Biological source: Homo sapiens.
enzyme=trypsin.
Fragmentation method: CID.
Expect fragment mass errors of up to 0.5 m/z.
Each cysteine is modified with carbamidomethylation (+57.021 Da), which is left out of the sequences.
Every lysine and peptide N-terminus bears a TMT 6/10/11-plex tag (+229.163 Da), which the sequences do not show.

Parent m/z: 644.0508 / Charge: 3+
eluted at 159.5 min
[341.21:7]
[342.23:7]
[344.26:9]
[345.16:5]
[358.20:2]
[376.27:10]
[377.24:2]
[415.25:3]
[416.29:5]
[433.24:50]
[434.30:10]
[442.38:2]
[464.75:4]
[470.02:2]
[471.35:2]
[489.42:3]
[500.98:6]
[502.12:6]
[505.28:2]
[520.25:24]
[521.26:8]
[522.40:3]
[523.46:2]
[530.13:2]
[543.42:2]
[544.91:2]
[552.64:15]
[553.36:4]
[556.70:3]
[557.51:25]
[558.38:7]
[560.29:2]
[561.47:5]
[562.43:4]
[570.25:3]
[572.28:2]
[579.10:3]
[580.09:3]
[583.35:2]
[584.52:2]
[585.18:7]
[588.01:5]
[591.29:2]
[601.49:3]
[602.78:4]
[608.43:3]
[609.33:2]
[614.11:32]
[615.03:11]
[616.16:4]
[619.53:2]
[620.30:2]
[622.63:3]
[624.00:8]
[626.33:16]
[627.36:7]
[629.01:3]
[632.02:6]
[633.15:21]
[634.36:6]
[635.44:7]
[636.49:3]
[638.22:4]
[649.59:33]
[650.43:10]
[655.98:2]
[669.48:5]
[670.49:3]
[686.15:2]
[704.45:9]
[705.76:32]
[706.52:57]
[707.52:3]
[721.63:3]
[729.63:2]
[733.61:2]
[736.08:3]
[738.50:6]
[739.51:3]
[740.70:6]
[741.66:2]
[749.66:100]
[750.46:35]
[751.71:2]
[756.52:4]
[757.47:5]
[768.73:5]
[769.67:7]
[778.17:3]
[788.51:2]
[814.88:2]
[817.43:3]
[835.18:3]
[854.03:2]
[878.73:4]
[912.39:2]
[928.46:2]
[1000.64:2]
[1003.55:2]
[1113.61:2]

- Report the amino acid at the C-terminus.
  Arginine, symbol R.

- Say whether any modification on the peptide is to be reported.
  No, none.

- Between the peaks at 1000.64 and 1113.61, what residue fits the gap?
  The gap comes to 112.97. The residue that fits is leucine or isoleucine (L/I), residue mass 113.08.

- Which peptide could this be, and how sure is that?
  VIQVSPFLLALSGNSR
Chance of being right: 99%

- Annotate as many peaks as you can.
  376.27 [y3], 433.24 [y4], 520.25 [y5], 633.15 [y6], 704.45 [y7], 817.43 [y8], 442.38 [b2], 669.48 [b4], 756.52 [b5], 1000.64 [b7], 1113.61 [b8], 557.51 [b8++], 614.11 [b9++], 649.59 [b10++], 705.76 [b11++], 749.66 [b12++], 377.24 [y3 13C], 434.30 [y4 13C], 521.26 [y5 13C], 670.49 [b4 13C]

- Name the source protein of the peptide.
  Ribonuclease P protein subunit p14 (RPP14, O95059), residues 104 to 119.

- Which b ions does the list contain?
  b2, b4, b5, b7, b8, b9, b10, b11 and b12.